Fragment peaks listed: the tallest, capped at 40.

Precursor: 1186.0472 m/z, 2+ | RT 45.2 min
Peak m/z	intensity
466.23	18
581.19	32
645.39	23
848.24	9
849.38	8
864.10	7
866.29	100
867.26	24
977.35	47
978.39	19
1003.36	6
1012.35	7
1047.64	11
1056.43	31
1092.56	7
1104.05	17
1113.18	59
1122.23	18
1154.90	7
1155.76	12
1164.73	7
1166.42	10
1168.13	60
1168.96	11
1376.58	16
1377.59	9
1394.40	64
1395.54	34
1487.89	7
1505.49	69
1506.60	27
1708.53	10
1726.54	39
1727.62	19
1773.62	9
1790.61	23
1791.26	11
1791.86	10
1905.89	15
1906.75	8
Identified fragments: y_6 at 645.39; y_9 +C[Carbamidomethyl]GD at 977.35; y_10 +D at 1092.56; y_13 +HYL at 1505.49; y_16 +LGD at 1790.61; y_17 +D at 1905.89; b_4 at 466.23; b_5 +D at 581.19; b_8 +LGD at 866.29; b_9 +H at 1003.36; b_10 +Y at 1166.42; b_12 +LD at 1394.40; b_15 +C[Carbamidomethyl]GD at 1726.54; b_15^2 at 864.10; b_19^2 at 1056.43; b_20^2 +L at 1113.18; y_16-17 at 1773.62; b_8-18 at 848.24; b_12-18 at 1376.58; b_15-18 at 1708.53; b_20-18^2 at 1104.05; b_8 iso1 at 867.26; y_9 iso1 at 978.39; b_12 iso1 at 1395.54; y_13 iso1 at 1506.60; b_15 iso1 at 1727.62; y_17 iso1 at 1906.75
Suggested sequence: RGHDDLGDHYLDC[Carbamidomethyl]GDLSNALK (prob. 99%)
Modified residues: carbamidomethylation on C13 | Elemental formula: C98H151N31O36S | Theoretical neutral mass: 2370.0659 Da | Intensity explained: 81% | Cleavages seen: 10 of 20 | From protein: COP9 signalosome complex subunit 1 (GPS1, Q13098) | Precursor neutral mass: 2370.080 Da | Residues the ladder does not order: R1-D4, L6-D8, C13-D15, L16-A19

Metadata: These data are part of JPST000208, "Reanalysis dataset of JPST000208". The specimen is from Homo sapiens. Conditions of this sample: material: cultured cells; health: colorectal cancer; mixed cell lines: SW480 (non-metastatic) and SW620 (metastatic). The digesting enzyme was trypsin. Mass spectrometer used: LTQ Orbitrap Velos. MS2 resolution: low (0.5 m/z tolerance).